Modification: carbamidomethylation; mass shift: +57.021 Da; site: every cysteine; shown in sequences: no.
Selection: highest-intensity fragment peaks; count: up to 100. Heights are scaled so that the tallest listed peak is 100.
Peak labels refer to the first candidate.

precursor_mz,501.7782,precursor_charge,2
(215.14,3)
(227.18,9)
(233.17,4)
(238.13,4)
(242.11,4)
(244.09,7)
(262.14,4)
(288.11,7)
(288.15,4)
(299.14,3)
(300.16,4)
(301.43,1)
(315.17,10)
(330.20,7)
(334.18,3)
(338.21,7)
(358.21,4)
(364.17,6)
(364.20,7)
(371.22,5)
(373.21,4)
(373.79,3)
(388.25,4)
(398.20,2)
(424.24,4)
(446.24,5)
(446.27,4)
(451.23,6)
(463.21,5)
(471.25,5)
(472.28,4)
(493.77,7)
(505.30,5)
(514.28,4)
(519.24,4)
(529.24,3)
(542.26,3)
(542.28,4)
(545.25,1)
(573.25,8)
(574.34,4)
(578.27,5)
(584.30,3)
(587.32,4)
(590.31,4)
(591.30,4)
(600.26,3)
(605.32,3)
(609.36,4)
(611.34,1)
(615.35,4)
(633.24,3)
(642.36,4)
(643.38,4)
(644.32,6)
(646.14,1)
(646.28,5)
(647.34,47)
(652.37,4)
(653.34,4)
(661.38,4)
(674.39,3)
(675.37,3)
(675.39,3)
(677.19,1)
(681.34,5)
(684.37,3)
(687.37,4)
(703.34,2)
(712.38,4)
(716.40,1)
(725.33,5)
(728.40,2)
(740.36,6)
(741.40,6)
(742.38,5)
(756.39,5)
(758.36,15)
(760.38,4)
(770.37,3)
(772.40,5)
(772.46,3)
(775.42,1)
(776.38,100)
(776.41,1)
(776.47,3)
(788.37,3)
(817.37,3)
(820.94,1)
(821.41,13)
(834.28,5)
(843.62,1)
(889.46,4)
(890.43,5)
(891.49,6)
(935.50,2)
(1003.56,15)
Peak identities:
m/z 227.18: b2
m/z 300.16: internal LEG
m/z 315.17: y3-H2O
m/z 338.21: b3-H2O
m/z 446.27: y4
m/z 590.31: y6
m/z 647.34: y7
m/z 652.37: b7-H2O
m/z 758.36: y8-H2O
m/z 776.38: y8
m/z 889.46: y9
Hits:
  LLEGSGLEGK: firm
Modifications: none; Monoisotopic mass: 1001.5393 Da; Mass error: +2.5 ppm; Share of listed intensity explained: 37%; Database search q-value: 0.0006; Measured neutral mass: 1001.542 Da; Stretches of unproven order: S5-G6, L7-K10

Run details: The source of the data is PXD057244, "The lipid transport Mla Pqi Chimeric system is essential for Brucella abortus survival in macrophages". The sample derives from Brucella abortus. Sample details: material: cell lysate; extract: Strep-tag affinity pull-down of MpcA (MagStrep XT beads). The proteins had been digested by trypsin. Measured on timsTOF Pro.